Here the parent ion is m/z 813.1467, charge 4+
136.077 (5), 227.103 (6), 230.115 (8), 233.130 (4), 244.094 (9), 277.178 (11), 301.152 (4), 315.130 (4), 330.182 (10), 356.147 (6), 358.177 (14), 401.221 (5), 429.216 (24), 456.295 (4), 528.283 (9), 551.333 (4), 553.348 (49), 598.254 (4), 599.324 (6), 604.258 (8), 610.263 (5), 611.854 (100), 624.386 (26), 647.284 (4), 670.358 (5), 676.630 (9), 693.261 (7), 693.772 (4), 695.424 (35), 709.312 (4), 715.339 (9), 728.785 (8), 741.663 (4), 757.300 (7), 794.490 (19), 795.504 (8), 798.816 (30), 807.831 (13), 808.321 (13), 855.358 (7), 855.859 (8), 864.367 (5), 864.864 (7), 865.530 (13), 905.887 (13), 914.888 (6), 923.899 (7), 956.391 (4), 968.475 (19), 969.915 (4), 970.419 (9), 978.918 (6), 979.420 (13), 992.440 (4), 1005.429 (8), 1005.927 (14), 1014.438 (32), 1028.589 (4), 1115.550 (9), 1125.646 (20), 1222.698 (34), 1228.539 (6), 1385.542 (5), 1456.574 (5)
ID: PEEGEGGYHGDEGAAGTITQAPPYAVAAPPLAR [secure]
Mods: none
Mass error: +6.2 ppm
Bonds covered: 18 of 32
Protein: Cdc42 effector protein 4 (CDC42EP4, Q9H3Q1)
Fragment annotation: y4 (456.30), y5 +P (553.35), y5(2+) (277.18), y6 +A (624.39), y7 +A (695.42), y8 +V (794.49), y9 +A (865.53), y10 +Y (1028.59), y11 +P (1125.65), y12 +P (1222.70), y12(2+) (611.85), b2 +PE (227.10), b3 +E (356.15), b14 (1385.54), b14(2+) (693.26), b15 +A (1456.57), b15(2+) (728.79), b16(2+) +G (757.30), b17(2+) +T (807.83), b18(2+) +I (864.37), b19(2+) +T (914.89), b20(2+) +Q (978.92), b21(2+) +A (1014.44), b25(2+) (1228.54), b17-H2O(2+) (798.82), b18-H2O(2+) (855.36), b19-H2O(2+) (905.89), b20-H2O(2+) (969.92), b21-H2O(2+) (1005.43), b21-NH3(2+) (1005.93), internal TQ (230.12), internal GEG (244.09), internal TQA (301.15), internal PPY (358.18), internal APPY (429.22), internal PPYAV (528.28), internal PPYAVA (599.32), Imm-Y (136.08), b18-H2O(2+) iso1 (855.86), b18(2+) iso1 (864.86), b20(2+) iso1 (979.42)

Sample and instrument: organism=Homo sapiens. The peptide ions were fragmented by HCD.